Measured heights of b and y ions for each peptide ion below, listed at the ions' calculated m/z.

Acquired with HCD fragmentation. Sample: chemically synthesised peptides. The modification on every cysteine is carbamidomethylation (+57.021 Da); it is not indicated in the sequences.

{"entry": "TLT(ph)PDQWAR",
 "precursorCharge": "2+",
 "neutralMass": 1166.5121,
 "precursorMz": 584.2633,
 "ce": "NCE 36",
 "data": {"175.119": [19, "y1"], "215.139": [19, "b2"], "246.156": [8, "y2"], "386.690": [20, "y6++"], "396.153": [7, "b3"], "432.235": [12, "y3"], "560.294": [50, "y4"], "675.321": [26, "y5"], "772.374": [100, "y6"]}}

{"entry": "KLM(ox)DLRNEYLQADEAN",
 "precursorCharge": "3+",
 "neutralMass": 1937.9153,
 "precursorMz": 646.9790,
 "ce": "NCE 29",
 "data": {"133.061": [100, "y1"], "204.098": [23, "y2"], "242.186": [3, "b2"], "333.140": [1, "y3"], "444.242": [2, "b7++"], "504.249": [5, "b4"], "508.763": [4, "b8++"], "519.205": [2, "y5"], "590.295": [19, "b9++"], "646.837": [41, "b10++"], "710.866": [33, "b11++"], "746.385": [18, "b12++"], "803.898": [46, "b13++"], "868.420": [40, "b14++"], "903.938": [19, "b15++"], "1016.519": [2, "b8"], "1179.583": [3, "b9"], "1292.667": [2, "b10"]}}

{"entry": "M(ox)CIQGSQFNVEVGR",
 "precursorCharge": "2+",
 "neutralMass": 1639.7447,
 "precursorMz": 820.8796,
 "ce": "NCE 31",
 "data": {"175.119": [4, "y1"], "308.073": [3, "b2"], "421.157": [3, "b3"], "460.251": [2, "y4"], "820.431": [100, "y7"], "1092.543": [5, "y10"], "1220.602": [4, "y11"], "1333.686": [2, "y12"]}}

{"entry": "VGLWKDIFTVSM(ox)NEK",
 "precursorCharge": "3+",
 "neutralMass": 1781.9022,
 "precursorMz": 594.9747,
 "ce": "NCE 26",
 "data": {"147.113": [3, "y1"], "157.097": [7, "b2"], "270.181": [6, "b3"], "276.155": [1, "y2"], "312.637": [6, "y5++"], "362.171": [11, "y6++"], "390.198": [5, "y3"], "406.737": [1, "b7++"], "412.695": [7, "y7++"], "456.261": [7, "b4"], "480.271": [3, "b8++"], "486.229": [4, "y8++"], "530.795": [8, "b9++"], "537.234": [10, "y4"], "584.355": [2, "b5"], "623.845": [1, "b11++"], "624.266": [100, "y5"], "664.332": [7, "y11++"], "699.382": [11, "b6"], "723.334": [50, "y6"], "757.371": [15, "y12++"], "812.466": [38, "b7"], "813.913": [10, "y13++"], "824.382": [56, "y7"], "842.424": [31, "y14++"], "959.535": [21, "b8"], "971.450": [8, "y8"], "1060.583": [15, "b9"], "1199.561": [2, "y10"]}}

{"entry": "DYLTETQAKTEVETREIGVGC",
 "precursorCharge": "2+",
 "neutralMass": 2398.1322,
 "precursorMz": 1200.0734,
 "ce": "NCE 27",
 "data": {"279.098": [15, "b2"], "493.229": [15, "b4"], "622.272": [12, "b5"], "723.320": [10, "b6"], "889.441": [10, "y16++"], "891.435": [27, "y8"], "922.415": [28, "b8"], "947.955": [11, "b16++"], "953.962": [20, "y17++"], "1004.497": [100, "b17++"], "1020.478": [25, "y9"], "1033.008": [27, "b18++"], "1061.028": [15, "y19++"], "1082.542": [86, "b19++"], "1111.053": [30, "b20++"], "1119.546": [21, "y10"], "1142.560": [41, "y20++"], "1151.558": [22, "b10"], "1248.589": [30, "y11"], "1349.637": [53, "y12"], "1379.669": [15, "b12"], "1477.732": [25, "y13"], "1548.769": [38, "y14"], "1676.827": [13, "y15"]}}

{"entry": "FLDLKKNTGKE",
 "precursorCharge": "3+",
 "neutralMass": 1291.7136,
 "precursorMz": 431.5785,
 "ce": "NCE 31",
 "data": {"148.060": [11, "y1"], "261.160": [10, "b2"], "276.155": [6, "y2"], "333.177": [4, "y3"], "338.685": [1, "y6++"], "376.187": [5, "b3"], "402.732": [15, "y7++"], "434.225": [4, "y4"], "459.274": [37, "y8++"], "516.788": [100, "y9++"], "548.267": [8, "y5"], "573.338": [52, "b10++"], "676.362": [16, "y6"], "804.457": [9, "y7"], "917.541": [1, "y8"]}}

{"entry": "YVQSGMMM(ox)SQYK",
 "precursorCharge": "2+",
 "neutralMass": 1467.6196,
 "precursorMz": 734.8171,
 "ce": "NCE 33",
 "data": {"147.113": [30, "y1"], "263.139": [77, "b2"], "310.176": [42, "y2"], "391.198": [36, "b3"], "402.175": [7, "y6++"], "438.235": [15, "y3"], "478.230": [4, "b4"], "496.206": [2, "y8++"], "525.267": [73, "y4"], "539.722": [2, "y9++"], "603.751": [9, "y10++"], "672.302": [55, "y5"], "803.343": [64, "y6"], "934.383": [18, "y7"], "991.405": [60, "y8"], "1078.437": [100, "y9"], "1206.495": [37, "y10"], "1305.564": [3, "y11"]}}